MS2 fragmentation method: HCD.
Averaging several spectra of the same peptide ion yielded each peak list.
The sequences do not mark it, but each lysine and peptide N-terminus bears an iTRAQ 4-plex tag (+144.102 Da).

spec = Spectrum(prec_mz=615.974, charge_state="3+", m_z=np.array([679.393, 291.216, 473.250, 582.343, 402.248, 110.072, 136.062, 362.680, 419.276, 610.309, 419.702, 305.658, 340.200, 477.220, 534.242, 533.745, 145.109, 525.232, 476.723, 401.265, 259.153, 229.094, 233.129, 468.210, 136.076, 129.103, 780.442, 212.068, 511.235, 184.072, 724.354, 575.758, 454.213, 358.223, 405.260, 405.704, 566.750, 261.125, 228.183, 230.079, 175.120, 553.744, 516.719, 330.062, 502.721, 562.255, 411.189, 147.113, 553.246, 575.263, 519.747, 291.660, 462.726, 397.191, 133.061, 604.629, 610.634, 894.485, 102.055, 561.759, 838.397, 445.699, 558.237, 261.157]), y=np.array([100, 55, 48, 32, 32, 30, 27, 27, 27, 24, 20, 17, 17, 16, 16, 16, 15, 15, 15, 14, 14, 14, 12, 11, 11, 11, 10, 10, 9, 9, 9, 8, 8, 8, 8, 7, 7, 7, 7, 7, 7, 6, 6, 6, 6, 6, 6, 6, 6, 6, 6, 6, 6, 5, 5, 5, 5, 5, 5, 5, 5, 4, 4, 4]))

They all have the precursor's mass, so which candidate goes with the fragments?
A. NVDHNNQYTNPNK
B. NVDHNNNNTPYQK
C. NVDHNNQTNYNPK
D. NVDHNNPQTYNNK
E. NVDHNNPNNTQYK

Choose B, NVDHNNNNTPYQK. The b and y ion matches total 11 for A, 18 for B, 11 for C, 12 for D and 13 for E.

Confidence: 99%
Peak annotations:
110.072  imm(H)
136.076  imm(Y)
145.109  intact tag
229.094  internal NN
233.129  internal PY-CO
259.153  b1
261.125  internal PY
291.216  y1
305.658  b4^2
340.200  y4^2
358.223  b2
362.680  b5^2
401.265  y2-H2O
402.248  y2-NH3
411.189  b6-NH3^2
419.276  y2
419.702  b6^2
468.210  b7-NH3^2
473.250  b3
476.723  b7^2
477.220  b7^2 M+1
525.232  b8-NH3^2
533.745  b8^2
534.242  b8^2 M+1
575.263  b9-H2O^2
575.758  b9-NH3^2
582.343  y3
610.309  b4
679.393  y4
724.354  b5
780.442  y5
838.397  b6
894.485  y6